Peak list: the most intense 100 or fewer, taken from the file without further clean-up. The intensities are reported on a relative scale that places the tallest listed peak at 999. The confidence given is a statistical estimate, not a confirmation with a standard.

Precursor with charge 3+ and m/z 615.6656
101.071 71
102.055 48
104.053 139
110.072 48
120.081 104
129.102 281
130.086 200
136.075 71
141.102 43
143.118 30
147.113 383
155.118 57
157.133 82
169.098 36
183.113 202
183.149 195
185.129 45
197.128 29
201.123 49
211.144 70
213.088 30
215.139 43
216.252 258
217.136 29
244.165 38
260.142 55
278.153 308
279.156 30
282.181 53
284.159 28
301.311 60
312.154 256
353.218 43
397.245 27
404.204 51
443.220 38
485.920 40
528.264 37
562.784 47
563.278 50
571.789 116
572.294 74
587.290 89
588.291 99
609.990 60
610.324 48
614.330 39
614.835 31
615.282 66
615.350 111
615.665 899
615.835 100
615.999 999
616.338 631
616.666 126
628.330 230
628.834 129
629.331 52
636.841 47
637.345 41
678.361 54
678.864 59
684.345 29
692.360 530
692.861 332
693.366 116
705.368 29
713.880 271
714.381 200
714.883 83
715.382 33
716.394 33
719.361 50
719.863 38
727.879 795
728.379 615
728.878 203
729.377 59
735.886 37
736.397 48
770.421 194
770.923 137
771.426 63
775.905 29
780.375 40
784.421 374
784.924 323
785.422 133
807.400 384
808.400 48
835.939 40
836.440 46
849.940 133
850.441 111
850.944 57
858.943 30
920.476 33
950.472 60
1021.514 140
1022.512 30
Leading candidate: RQWREEVASLQAIMK
Confidence: very strong
Modifications: none; Elemental formula: C80H133N25O23S; Monoisotopic mass: 1843.9727 Da; Precursor mass error: +1.2 ppm; Cleavages seen: 7 of 14; Protein: Rab GTPase-binding effector protein 1 (Rabep1, O35551); Protein positions: 108-122; Neutral mass: 1843.975 Da; Stretches of unproven order: R1-E6, V7-S9
Labelled peaks:
imm. Q	101.071
imm. E	102.055
imm. M	104.053
y1-18	129.102
y1-17	130.086
y1	147.113
internal AI-28	157.133
internal SL-18	183.113
internal AI	185.129
internal SL	201.123
y2-18	260.142
y2	278.153
y2+i	279.156
b6^2	443.220
b9-18^2	562.784
b9-17^2	563.278
b9^2	571.789
b9^2+i	572.294
precursor-17^3	609.990
precursor-17^3+i	610.324
precursor^3	615.665
precursor^3+i	615.999
precursor^3+2i	616.338
b10^2	628.330
b10^2+i	628.834
b10^2+2i	629.331
y12-18^2	678.864
b11^2	692.360
b11^2+i	692.861
b11^2+2i	693.366
b12-17^2	719.361
b12-17^2+i	719.863
b12^2	727.879
b12^2+i	728.379
b12^2+2i	728.878
b12^2+3i	729.377
b13-17^2	775.905
b13^2	784.421
b13^2+i	784.924
b13^2+2i	785.422
y14-18^2	835.939
y14-18^2+i	836.440
b14^2	849.940
b14^2+i	850.441
b14^2+2i	850.944

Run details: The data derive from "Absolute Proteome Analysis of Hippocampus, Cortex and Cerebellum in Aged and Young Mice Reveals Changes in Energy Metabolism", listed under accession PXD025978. The sample analysed here came from Mus musculus. Experimental condition: strain: C57BL/10J; extract: SDS lysate, MED FASP LysC and trypsin digest. Proteins were digested with trypsin. Fragmentation was carried out by HCD, with Q Exactive HF as the instrument.